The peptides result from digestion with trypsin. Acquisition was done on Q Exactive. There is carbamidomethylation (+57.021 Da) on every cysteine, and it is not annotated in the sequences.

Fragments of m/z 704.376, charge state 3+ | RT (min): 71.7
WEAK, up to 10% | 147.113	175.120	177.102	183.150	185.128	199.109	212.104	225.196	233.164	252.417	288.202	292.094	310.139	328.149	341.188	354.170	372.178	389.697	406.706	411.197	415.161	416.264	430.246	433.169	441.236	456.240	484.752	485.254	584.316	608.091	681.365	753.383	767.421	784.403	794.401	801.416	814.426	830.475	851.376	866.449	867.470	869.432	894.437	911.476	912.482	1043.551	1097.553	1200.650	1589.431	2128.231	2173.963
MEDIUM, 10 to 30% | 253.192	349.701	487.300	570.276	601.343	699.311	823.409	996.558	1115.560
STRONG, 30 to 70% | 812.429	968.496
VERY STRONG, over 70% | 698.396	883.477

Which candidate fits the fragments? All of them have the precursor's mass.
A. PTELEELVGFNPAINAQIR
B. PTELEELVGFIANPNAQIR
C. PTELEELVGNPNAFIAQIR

B, that is, PTELEELVGFIANPNAQIR. Matched ions (b and y): 15 for A, 19 for B and 12 for C.

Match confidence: 99%
Fragment matches:
| m/z | ion |
|---|---|
| 175.120 | y1 |
| 185.128 | IA internal |
| 199.109 | b2 |
| 212.104 | NP internal |
| 288.202 | y2 |
| 310.139 | b3-H2O |
| 328.149 | b3 |
| 341.188 | y6-NH3++ |
| 349.701 | y6++ |
| 354.170 | ELE-H2O internal |
| 372.178 | ELE internal |
| 411.197 | PNAQ internal |
| 416.264 | y3 |
| 441.236 | b4 |
| 487.300 | y4 |
| 570.276 | b5 |
| 584.316 | y5-NH3 |
| 601.343 | y5 |
| 681.365 | y6-NH3 |
| 698.396 | y6 |
| 699.311 | b6 |
| 794.401 | b7-H2O |
| 812.429 | y7 |
| 866.449 | y8-NH3 |
| 883.477 | y8 |
| 911.476 | b8 |
| 912.482 | b8 13C |
| 968.496 | b9 |
| 996.558 | y9 |
| 1097.553 | b10-H2O |
| 1115.560 | b10 |
| 1200.650 | y11 |